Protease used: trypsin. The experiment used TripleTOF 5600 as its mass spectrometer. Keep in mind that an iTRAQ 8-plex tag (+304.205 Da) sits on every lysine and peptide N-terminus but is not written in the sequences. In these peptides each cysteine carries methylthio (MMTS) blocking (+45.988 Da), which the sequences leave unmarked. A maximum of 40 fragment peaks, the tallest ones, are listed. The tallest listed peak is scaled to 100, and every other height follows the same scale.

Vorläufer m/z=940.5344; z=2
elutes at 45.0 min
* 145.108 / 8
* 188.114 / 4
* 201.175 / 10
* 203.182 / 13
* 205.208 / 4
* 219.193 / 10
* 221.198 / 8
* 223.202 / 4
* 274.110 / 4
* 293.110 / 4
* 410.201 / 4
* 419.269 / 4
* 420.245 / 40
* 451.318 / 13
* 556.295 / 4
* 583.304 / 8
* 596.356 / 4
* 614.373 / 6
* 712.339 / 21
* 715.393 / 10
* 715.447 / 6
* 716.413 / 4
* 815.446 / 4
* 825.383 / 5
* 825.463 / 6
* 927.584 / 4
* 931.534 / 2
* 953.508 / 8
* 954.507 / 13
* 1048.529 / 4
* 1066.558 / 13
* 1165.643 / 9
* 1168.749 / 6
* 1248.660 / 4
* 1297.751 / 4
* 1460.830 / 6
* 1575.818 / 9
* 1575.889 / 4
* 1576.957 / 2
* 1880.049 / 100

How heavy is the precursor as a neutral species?
Take the m/z, subtract 1.00728, multiply what remains by 2, and you get 1879.054 Da.

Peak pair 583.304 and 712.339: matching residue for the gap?
The distance between the peaks is 129.035, which fits the residue mass of glutamate (E), 129.043.

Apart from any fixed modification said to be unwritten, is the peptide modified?
No, nothing to report.

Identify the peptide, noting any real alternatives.
DYELQLVTYK [confident, 99%]

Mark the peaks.
y_1+ (451.318) | y_2+ (614.373) | y_5+ (927.584) | y_8+ (1297.751) | y_9+ (1460.830) | b_1+ (420.245) | b_2+ (583.304) | b_3+ (712.339) | b_6+ (1066.558) | b_7+ (1165.643) | b_8-H2O+ (1248.660) | precursor-H2O++ (931.534)

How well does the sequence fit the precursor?
-0.5 ppm, based on a calculated m/z of 940.5349.